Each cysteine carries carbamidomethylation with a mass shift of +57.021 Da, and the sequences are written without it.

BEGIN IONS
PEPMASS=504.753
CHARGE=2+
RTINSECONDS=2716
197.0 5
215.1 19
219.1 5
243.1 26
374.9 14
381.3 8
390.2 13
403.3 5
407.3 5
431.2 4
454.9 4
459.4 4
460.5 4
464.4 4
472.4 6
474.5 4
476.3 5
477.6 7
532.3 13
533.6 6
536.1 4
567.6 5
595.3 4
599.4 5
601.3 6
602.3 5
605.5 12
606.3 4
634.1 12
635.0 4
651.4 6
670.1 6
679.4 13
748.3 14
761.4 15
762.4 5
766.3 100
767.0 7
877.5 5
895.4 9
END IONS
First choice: LESFES(fo)LR
How sure: 0.85
Calculated monoisotopic mass: 1007.4924 Da
Share of listed intensity explained: 57%
Bond coverage: 5 of 7
Neutral mass: 1007.491 Da
Stretches of unproven order: S6-R8
Marked peaks:
403.3 → y3
532.3 → y4
679.4 → y5
766.3 → y6
895.4 → y7
243.1 → b2
606.3 → b5
748.3 → y6-H2O
374.9 → y6-H2O^2+
877.5 → y7-H2O
459.4 → b4-H2O
215.1 → a2

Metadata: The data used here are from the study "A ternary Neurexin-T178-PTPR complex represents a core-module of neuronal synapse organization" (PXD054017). Species in the dataset: Mus musculus and Rattus norvegicus. Conditions of this sample: material: brain membrane fraction; genotype: NRX3 knockout; treatment: affinity purification with anti-NRX3; method: Orbitrap Elite, CID top10. The protease here was trypsin. Ion dissociation was performed by CID. Expect fragment mass errors of up to 0.5 m/z.